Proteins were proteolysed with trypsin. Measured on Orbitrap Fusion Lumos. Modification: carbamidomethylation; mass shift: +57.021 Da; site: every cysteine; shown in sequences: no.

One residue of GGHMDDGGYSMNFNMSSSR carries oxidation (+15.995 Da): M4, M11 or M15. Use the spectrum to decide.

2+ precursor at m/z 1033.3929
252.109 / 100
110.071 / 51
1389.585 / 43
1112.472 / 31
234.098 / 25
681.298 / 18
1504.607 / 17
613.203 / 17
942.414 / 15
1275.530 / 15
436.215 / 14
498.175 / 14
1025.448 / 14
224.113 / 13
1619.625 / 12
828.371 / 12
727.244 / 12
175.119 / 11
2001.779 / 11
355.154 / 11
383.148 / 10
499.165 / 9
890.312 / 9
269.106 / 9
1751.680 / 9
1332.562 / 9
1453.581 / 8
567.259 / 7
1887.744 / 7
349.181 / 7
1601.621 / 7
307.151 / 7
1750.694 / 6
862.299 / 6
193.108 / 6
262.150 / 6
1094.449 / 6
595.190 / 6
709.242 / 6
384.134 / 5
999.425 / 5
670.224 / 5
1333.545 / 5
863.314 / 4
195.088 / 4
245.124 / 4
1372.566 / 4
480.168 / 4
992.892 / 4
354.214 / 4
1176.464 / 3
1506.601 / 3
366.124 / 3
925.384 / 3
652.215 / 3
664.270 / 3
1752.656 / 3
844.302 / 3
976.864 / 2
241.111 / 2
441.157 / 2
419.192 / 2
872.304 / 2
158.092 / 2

The answer is M11, corresponding to GGHMDDGGYSM[+15.9949]NFNMSSSR. When tested against y6 at 681.298, y7 at 828.371 and y8 at 942.414, the placement at M11 holds and the placement at M15 does not. The observation of b5 at 498.175, b6 at 613.203 and b8 at 727.244 is consistent with M11 and inconsistent with M4.

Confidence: 99%
Matched peaks: 252.109 -> b3, 110.071 -> immonium H, 1389.585 -> y13-CH4SO, 1112.472 -> y10-CH4SO, 234.098 -> b3-H2O, 681.298 -> y6, 1504.607 -> y14-CH4SO, 613.203 -> b6, 942.414 -> y8, 436.215 -> y4, 498.175 -> b5, 1025.448 -> y9-CH4SO, 224.113 -> a3, 828.371 -> y7, 727.244 -> b8, 175.119 -> y1, 355.154 -> a4, 383.148 -> b4, 890.312 -> b9, 269.106 -> internal-HM, 1332.562 -> y12-CH4SO, 1453.581 -> y13, 567.259 -> y5, 1887.744 -> y17-CH4SO, 349.181 -> y3, 262.150 -> y2, 595.190 -> b6-H2O, 709.242 -> b8-H2O, 384.134 -> internal-HMD, 670.224 -> b7, 195.088 -> internal-GH, 245.124 -> y2-NH3, 480.168 -> b5-H2O, 1176.464 -> y10, 925.384 -> y8-NH3, 652.215 -> b7-H2O, 664.270 -> y6-NH3, 241.111 -> internal-HM-CO, 441.157 -> internal-GHMD, 419.192 -> y4-NH3, 872.304 -> b9-H2O, 158.092 -> y1-NH3